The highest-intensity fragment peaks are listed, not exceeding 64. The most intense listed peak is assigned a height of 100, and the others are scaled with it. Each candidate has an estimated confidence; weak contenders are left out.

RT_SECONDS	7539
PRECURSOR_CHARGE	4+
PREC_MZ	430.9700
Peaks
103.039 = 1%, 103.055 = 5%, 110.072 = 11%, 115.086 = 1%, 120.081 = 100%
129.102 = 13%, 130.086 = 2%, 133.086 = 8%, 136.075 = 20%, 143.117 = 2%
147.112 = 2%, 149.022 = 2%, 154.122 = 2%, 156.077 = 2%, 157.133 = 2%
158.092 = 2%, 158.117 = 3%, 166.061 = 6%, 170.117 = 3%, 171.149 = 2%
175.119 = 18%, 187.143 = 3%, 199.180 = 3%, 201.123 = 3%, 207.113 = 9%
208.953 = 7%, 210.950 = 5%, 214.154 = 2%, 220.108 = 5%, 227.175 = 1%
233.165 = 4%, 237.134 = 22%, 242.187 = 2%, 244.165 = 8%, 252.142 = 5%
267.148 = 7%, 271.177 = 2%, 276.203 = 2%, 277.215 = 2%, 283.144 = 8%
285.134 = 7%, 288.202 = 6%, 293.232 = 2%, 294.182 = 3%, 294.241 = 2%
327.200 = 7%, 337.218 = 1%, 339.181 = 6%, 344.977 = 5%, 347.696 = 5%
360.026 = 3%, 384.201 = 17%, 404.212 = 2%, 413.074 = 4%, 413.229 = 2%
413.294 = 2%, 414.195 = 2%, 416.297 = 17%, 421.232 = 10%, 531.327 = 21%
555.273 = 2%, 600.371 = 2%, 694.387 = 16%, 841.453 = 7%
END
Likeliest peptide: VHFFNSFFYDKLR at M+1
Est. probability: 55%
Could also be: VHFFN(deam)SFFYDKLR (35%)
Either deamidation, or the instrument picked a heavier isotope.
From protein: Sentrin-specific protease 3 (SENP3, Q9H4L4)
Residues: 422-434
Species: Homo sapiens
Measured neutral mass: 1719.851 Da (M+1 peak)
Fragment annotation for the leading candidate: 110.07 (imm(H)), 120.08 (imm(F)), 136.08 (imm(Y)), 158.09 (y1-NH3), 175.12 (y1), 237.13 (b2), 242.19 (KL internal), 271.18 (y2-NH3), 285.13 (HF internal), 288.20 (y2), 339.18 (y5-NH3(2+)), 347.70 (y5(2+)), 384.20 (b3), 416.30 (y3), 421.23 (y6(2+)), 531.33 (y4), 694.39 (y5), 841.45 (y6)

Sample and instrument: Sample from Homo sapiens. Experimental condition: strain: primary human umbilical vein endothelial cells (HUVEC); material: cells; extract: nuclear protein fraction; treatment: untreated control; method: Q Exactive, data-dependent label-free. Peptides were produced with trypsin as the protease. Fragmentation | HCD.